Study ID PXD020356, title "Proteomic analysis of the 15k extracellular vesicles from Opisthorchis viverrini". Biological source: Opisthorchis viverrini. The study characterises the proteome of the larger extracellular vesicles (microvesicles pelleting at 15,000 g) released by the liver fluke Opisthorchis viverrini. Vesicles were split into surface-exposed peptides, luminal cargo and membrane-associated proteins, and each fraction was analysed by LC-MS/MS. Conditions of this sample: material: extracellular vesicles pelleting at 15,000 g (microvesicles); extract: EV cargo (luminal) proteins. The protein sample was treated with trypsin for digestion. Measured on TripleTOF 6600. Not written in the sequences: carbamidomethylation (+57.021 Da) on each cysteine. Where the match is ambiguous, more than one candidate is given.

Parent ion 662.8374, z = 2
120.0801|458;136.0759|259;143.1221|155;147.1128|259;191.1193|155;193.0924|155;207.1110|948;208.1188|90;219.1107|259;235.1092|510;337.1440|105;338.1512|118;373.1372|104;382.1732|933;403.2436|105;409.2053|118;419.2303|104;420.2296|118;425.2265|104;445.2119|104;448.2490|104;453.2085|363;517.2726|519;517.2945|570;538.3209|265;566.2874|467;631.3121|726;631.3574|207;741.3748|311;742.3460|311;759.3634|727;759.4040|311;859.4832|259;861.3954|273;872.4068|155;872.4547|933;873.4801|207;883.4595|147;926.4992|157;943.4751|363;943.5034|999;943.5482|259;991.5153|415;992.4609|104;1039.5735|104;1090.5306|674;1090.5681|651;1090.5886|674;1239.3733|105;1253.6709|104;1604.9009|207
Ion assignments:
* 943.5034 = y_8
* 207.1110 = a_2
* 382.1732 = b_3
* 872.4547 = y_7
* 759.3634 = y_6
* 631.3121 = y_5
* 1090.5681 = y_9
* 517.2726 = y_4
* 235.1092 = b_2
* 566.2874 = b_5
* 120.0801 = imm(F)
* 453.2085 = b_4
* 742.3460 = y_6-NH3
* 136.0759 = imm(Y)
* 147.1128 = y_1
* 219.1107 = int(FA)
* 420.2296 = y_3
Rank 1: AYFALQNPCLK
Reliability: 99%
Modified residues: only the fixed ones; Calculated mass: 1323.6645 Da; Intensity explained: 56%; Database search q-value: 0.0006; Measured neutral mass: 1323.660 Da; Residues the ladder does not order: A1-Y2, C9-L10